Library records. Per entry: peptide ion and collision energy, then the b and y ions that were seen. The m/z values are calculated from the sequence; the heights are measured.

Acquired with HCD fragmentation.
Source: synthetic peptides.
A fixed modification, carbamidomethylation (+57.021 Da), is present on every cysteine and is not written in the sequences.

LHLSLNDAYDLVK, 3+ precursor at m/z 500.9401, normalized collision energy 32
  637.36 <100.0> "y(5)"
  474.29 <51.5> "y(4)"
  251.15 <51.2> "b(2)"
  451.27 <41.2> "b(4)"
  364.23 <37.8> "b(3)"
  793.42 <36.5> "b(7)"
  147.11 <27.2> "y(1)"
  246.18 <24.9> "y(2)"
  708.39 <24.4> "y(6)"
  823.42 <23.3> "y(7)"
  359.27 <22.9> "y(3)"
  564.35 <18.6> "b(5)"
  678.39 <13.8> "b(6)"
  397.21 <8.7> "b(7)++"
  864.46 <5.3> "b(8)"
  319.18 <5.0> "y(5)++"
  339.70 <4.4> "b(6)++"
  937.46 <3.0> "y(8)"
  1142.55 <1.9> "b(10)"
  282.68 <1.6> "b(5)++"
  569.29 <1.4> "y(10)++"
  354.70 <1.1> "y(6)++"

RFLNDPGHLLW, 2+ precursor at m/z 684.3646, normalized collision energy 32
  469.24 <100.0> "b(8)++"
  646.33 <77.3> "b(5)"
  525.78 <36.4> "b(9)++"
  800.40 <32.3> "b(7)"
  937.46 <12.7> "b(8)"
  582.32 <10.4> "b(10)++"
  722.40 <7.0> "y(6)"
  205.10 <7.0> "y(1)"
  318.18 <6.0> "y(2)"
  568.32 <4.4> "y(4)"
  1050.55 <3.3> "b(9)"
  531.30 <1.9> "b(4)"
  417.26 <1.2> "b(3)"
  743.38 <1.1> "b(6)"
  1163.63 <0.5> "b(10)"
  304.18 <0.5> "b(2)"
  400.71 <0.4> "b(7)++"
  431.27 <0.3> "y(3)"

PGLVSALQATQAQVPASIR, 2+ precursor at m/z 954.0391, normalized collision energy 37
  268.17 <100.0> "b(3)"
  543.32 <68.9> "y(5)"
  155.08 <67.8> "b(2)"
  1141.63 <49.8> "y(11)"
  1269.69 <45.3> "y(12)"
  1540.84 <38.5> "y(15)"
  1070.60 <33.7> "y(10)"
  1382.78 <32.0> "y(13)"
  367.23 <25.9> "b(4)"
  175.12 <23.9> "y(1)"
  1453.81 <20.6> "y(14)"
  841.49 <20.3> "y(8)"
  969.55 <19.7> "y(9)"
  642.39 <14.7> "y(6)"
  525.30 <13.5> "b(6)"
  770.45 <13.2> "y(7)"
  1639.91 <7.7> "y(16)"
  454.27 <7.7> "b(5)"
  288.20 <4.9> "y(2)"
  638.39 <3.5> "b(7)"
  766.45 <3.4> "b(8)"
  375.24 <3.2> "y(3)"
  837.48 <3.1> "b(9)"

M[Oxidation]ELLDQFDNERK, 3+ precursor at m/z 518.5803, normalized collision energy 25
  582.79 <100.0> "y(9)++"
  639.33 <97.2> "y(10)++"
  526.24 <51.5> "y(8)++"
  468.73 <27.5> "y(7)++"
  703.85 <26.1> "y(11)++"
  277.09 <22.0> "b(2)"
  661.33 <21.4> "y(5)"
  390.17 <19.5> "b(3)"
  546.30 <12.4> "y(4)"
  808.39 <10.7> "y(6)"
  273.65 <9.5> "y(4)++"
  404.70 <9.4> "y(6)++"
  303.21 <7.0> "y(2)"
  618.28 <6.3> "b(5)"
  746.34 <5.2> "b(6)"
  503.25 <4.5> "b(4)"
  331.17 <4.0> "y(5)++"
  1051.48 <3.4> "y(8)"
  936.45 <2.6> "y(7)"
  432.26 <2.5> "y(3)"
  147.11 <2.0> "y(1)"
  152.11 <1.8> "y(2)++"
  1008.43 <0.4> "b(8)"
  1164.56 <0.3> "y(9)"

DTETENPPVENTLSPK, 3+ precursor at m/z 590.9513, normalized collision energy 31
  541.30 <100.0> "y(10)++"
  217.08 <46.4> "b(2)"
  244.17 <46.2> "y(2)"
  331.20 <36.7> "y(3)"
  147.11 <33.7> "y(1)"
  690.26 <30.8> "b(6)"
  984.54 <28.6> "y(9)"
  788.41 <22.9> "y(7)"
  447.17 <20.9> "b(4)"
  346.12 <17.7> "b(3)"
  1081.59 <14.8> "y(10)"
  576.21 <10.6> "b(5)"

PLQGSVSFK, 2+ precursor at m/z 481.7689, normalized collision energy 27
  752.39 <100.0> "y(7)"
  624.34 <57.0> "y(6)"
  211.14 <55.1> "b(2)"
  865.48 <45.8> "y(8)"
  339.20 <22.1> "b(3)"
  381.21 <13.4> "y(3)"
  147.11 <9.7> "y(1)"
  294.18 <8.0> "y(2)"
  433.24 <6.5> "y(8)++"
  567.31 <4.4> "y(5)"
  480.28 <3.9> "y(4)"
  376.70 <3.6> "y(7)++"
  669.36 <2.3> "b(7)"
  396.22 <1.7> "b(4)"
  483.26 <1.4> "b(5)"
  582.32 <1.4> "b(6)"
  816.43 <0.8> "b(8)"
  284.16 <0.2> "y(5)++"

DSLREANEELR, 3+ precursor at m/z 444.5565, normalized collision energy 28
  565.30 <100.0> "y(9)++"
  288.20 <49.9> "y(2)"
  417.25 <47.2> "y(3)"
  546.29 <41.4> "y(4)"
  508.76 <28.5> "y(8)++"
  660.33 <23.4> "y(5)"
  672.33 <22.0> "b(6)"
  175.12 <21.8> "y(1)"
  786.37 <19.2> "b(7)"
  203.07 <19.1> "b(2)"
  608.82 <18.6> "y(10)++"
  601.29 <16.9> "b(5)"
  472.25 <5.0> "b(4)"
  915.42 <4.9> "b(8)"
  301.15 <4.3> "b(5)++"
  393.69 <3.3> "b(7)++"
  731.37 <3.2> "y(6)"
  458.21 <2.8> "b(8)++"
  860.41 <1.7> "y(7)"
  236.63 <1.6> "b(4)++"
  336.67 <1.1> "b(6)++"

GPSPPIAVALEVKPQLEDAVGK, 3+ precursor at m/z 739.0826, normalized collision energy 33
  956.50 <100.0> "y(9)"
  155.08 <67.2> "b(2)"
  204.13 <61.1> "y(2)"
  478.76 <54.3> "y(9)++"
  939.04 <54.3> "y(18)++"
  987.57 <48.0> "y(19)++"
  242.11 <45.5> "b(3)"
  890.51 <37.2> "y(17)++"
  833.97 <32.3> "y(16)++"
  374.24 <25.8> "y(4)"
  748.92 <20.3> "y(14)++"
  1031.08 <19.1> "y(20)++"
  1084.60 <18.3> "y(10)"
  798.45 <17.9> "y(15)++"
  303.20 <16.6> "y(3)"
  147.11 <14.5> "y(1)"
  592.34 <13.6> "y(11)++"
  542.80 <13.6> "y(10)++"
  1183.67 <12.8> "y(11)"
  731.39 <12.7> "y(7)"
  489.27 <12.1> "y(5)"
  713.40 <11.9> "y(13)++"
  1312.71 <11.4> "y(12)"
  1496.83 <10.8> "y(14)"
  339.17 <9.4> "b(4)"
  1425.79 <9.2> "y(13)"
  618.31 <8.2> "y(6)"
  859.45 <6.6> "y(8)"
  799.47 <6.5> "b(16)++"
  1032.57 <5.7> "b(11)"
  719.41 <5.5> "b(8)"
  620.34 <5.4> "b(7)"
  656.86 <5.1> "y(12)++"
  790.45 <3.5> "b(9)"
  1666.94 <3.5> "y(16)"
  1595.90 <3.1> "y(15)"
  903.53 <1.8> "b(10)"
  436.22 <1.5> "b(5)"

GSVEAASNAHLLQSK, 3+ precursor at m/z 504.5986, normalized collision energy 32
  570.31 <100.0> "y(11)++"
  634.83 <62.0> "y(12)++"
  534.79 <58.4> "y(10)++"
  499.27 <46.9> "y(9)++"
  234.14 <31.4> "y(2)"
  147.11 <29.5> "y(1)"
  725.43 <28.7> "y(6)"
  588.37 <24.5> "y(5)"
  475.29 <23.9> "y(4)"
  997.54 <19.7> "y(9)"
  145.06 <15.5> "b(2)"
  796.47 <14.6> "y(7)"
  362.20 <14.3> "y(3)"
  910.51 <12.0> "y(8)"
  455.76 <11.6> "y(8)++"
  1068.58 <10.8> "y(10)"
  363.22 <9.1> "y(6)++"
  684.37 <6.9> "y(13)++"
  244.13 <5.6> "b(3)"
  398.74 <4.1> "y(7)++"
  1139.62 <3.8> "y(11)"
  373.17 <3.5> "b(4)"

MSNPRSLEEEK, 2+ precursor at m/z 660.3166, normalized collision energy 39
  147.11 <100.0> "y(1)"
  915.44 <89.6> "b(8)"
  1044.48 <72.8> "b(9)"
  276.16 <51.4> "y(2)"
  987.51 <31.8> "y(8)"
  219.08 <23.3> "b(2)"
  1188.59 <22.1> "y(10)"
  1173.52 <20.2> "b(10)"
  673.31 <16.7> "b(6)"
  586.28 <16.3> "b(5)"
  324.17 <14.1> "y(5)++"
  405.20 <7.6> "y(3)"
  786.39 <6.8> "b(7)"
  734.36 <6.1> "y(6)"
  494.26 <6.1> "y(8)++"
  333.12 <5.7> "b(3)"

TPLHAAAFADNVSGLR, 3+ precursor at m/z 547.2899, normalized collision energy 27
  432.26 <100.0> "y(4)"
  662.36 <23.4> "b(7)"
  531.32 <18.9> "y(5)"
  809.43 <17.2> "b(8)"
  760.39 <16.9> "y(7)"
  345.22 <16.4> "y(3)"
  555.27 <15.6> "b(11)++"
  498.25 <14.9> "b(10)++"
  645.37 <14.9> "y(6)"
  1109.54 <9.5> "b(11)"
  995.49 <8.2> "b(10)"
  405.22 <8.0> "b(8)++"
  831.43 <7.3> "y(8)"
  591.32 <7.0> "b(6)"
  604.81 <6.6> "b(12)++"
  440.74 <6.5> "b(9)++"
  880.47 <6.4> "b(9)"
  331.68 <4.3> "b(7)++"
  175.12 <4.1> "y(1)"
  520.29 <3.0> "b(5)"
  296.17 <2.3> "b(6)++"
  449.25 <2.2> "b(4)"
  199.11 <1.8> "b(2)"
  323.19 <1.6> "y(6)++"
  489.75 <1.6> "y(9)++"
  721.38 <1.5> "y(14)++"
  266.17 <1.2> "y(5)++"
  596.31 <1.2> "y(12)++"
  288.20 <1.0> "y(2)"
  978.50 <0.9> "y(9)"
  380.70 <0.9> "y(7)++"
  416.22 <0.8> "y(8)++"
  769.91 <0.7> "y(15)++"
  312.19 <0.6> "b(3)"
  260.65 <0.5> "b(5)++"
  525.27 <0.5> "y(10)++"
  664.84 <0.4> "y(13)++"
  648.32 <0.4> "b(13)++"
  216.63 <0.4> "y(4)++"
  560.79 <0.3> "y(11)++"
  1049.54 <0.3> "y(10)"
  225.13 <0.2> "b(4)++"